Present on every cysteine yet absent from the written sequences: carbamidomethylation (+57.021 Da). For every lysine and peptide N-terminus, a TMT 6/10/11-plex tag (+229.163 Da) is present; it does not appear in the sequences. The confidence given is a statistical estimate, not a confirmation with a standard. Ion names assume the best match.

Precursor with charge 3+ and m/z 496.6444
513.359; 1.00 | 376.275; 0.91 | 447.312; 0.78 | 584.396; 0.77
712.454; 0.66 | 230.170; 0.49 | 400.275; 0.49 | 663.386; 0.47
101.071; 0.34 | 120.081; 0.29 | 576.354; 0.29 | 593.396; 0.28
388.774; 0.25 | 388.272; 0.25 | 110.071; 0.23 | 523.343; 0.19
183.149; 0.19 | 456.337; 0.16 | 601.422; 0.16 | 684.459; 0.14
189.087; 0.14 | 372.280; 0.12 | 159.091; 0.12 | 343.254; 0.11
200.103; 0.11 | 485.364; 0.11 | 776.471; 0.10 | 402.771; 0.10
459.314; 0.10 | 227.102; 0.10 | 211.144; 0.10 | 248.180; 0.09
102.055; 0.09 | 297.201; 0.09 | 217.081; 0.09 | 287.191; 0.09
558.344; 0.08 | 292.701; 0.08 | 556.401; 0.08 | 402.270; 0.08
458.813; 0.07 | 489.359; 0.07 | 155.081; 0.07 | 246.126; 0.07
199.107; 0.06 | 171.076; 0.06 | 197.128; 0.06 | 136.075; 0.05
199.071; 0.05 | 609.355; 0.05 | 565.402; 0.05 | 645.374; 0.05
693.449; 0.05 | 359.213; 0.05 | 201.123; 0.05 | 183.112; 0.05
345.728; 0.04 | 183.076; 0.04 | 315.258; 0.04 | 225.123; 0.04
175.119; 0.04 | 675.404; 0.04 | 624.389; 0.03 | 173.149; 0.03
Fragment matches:
ion	m/z
y1+	376.275
y2+	447.312
y3+	576.354
y4+	663.386
y5+	776.471
b1+	287.191
b2+	400.275
b3+	513.359
b4+	584.396
b5+	712.454
y3-H2O+	558.344
y4-H2O+	645.374
a2+	372.280
a3+	485.364
a4+	556.401
a5+	684.459
internal LS-H2O	183.112
internal SE-CO	189.087
internal SE-H2O	199.071
internal AQ	200.103
internal LS	201.123
internal SE	217.081
imm. Q	101.071
imm. E	102.055
cleaved tag	230.170
Top candidate: GLLAQLSEAK 99%
Mods: only the fixed ones; Molecular formula: C61[13C]8H120N14[15N]2O19; Calculated monoisotopic mass: 1486.9125 Da; Precursor error: -0.7 ppm; Intensity explained: 65%; Protein: Ecotropic viral integration site 5 protein (Evi5, P97366); Protein positions: 624-633; Taxon: Mus musculus

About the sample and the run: In terms of species, the sample is from Mus musculus. Conditions of this sample: material: primary lung fibroblasts; tmt channels: control, hypoosmotic, hyperosmotic, low temperature, high temperature (duplicates) mixed in one run. For digestion, trypsin was used. MS instrument: Q Exactive | fragmentation: HCD.